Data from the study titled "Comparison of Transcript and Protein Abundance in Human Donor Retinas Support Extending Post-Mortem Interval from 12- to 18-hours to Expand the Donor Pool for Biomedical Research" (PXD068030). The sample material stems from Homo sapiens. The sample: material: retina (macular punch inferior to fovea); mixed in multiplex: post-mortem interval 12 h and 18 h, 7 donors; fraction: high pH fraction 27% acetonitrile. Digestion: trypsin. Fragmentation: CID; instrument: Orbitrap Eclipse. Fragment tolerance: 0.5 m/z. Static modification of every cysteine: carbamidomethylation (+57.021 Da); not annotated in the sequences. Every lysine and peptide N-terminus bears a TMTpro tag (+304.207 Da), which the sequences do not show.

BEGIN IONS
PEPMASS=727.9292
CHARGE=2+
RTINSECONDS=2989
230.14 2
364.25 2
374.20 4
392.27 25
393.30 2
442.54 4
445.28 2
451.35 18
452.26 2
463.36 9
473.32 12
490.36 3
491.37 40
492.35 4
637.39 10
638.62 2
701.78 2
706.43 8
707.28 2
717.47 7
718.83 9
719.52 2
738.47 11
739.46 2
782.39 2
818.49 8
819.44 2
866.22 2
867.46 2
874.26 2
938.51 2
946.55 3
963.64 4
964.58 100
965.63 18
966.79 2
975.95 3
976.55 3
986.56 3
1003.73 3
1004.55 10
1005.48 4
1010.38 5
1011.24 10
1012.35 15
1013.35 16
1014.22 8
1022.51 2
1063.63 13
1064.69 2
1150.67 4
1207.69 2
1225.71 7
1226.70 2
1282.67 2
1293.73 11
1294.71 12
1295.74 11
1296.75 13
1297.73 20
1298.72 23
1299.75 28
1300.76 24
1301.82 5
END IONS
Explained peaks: 451.35 = y_1 +K | 637.39 = y_2 +W | 738.47 = y_3 +T | 867.46 = y_4 +E | 964.58 = y_5 +P | 1063.63 = y_6 +V | 392.27 = b_1 +S | 491.37 = b_2 +V | 717.47 = b_4 +PE | 818.49 = b_5 +T | 1004.55 = b_6 +W | 946.55 = y_5-H2O | 473.32 = b_2-H2O | 986.56 = b_6-H2O | 364.25 = a_1 | 463.36 = a_2 | 976.55 = a_6 | 718.83 = precursor-H2O++ | 393.30 = b_1 isotope | 452.26 = y_1 isotope | 492.35 = b_2 isotope | 739.46 = y_3 isotope | 819.44 = b_5 isotope | 965.63 = y_5 isotope | 1005.48 = b_6 isotope | 1064.69 = y_6 isotope
Suggested sequence: SVPETWK (99%)
Bond coverage: 6 of 6
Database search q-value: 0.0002
Source protein: Peripherin-2 (PRPH2, P23942)
Position in protein: 311-317
Organism: Homo sapiens
Observed mass: 1453.844 Da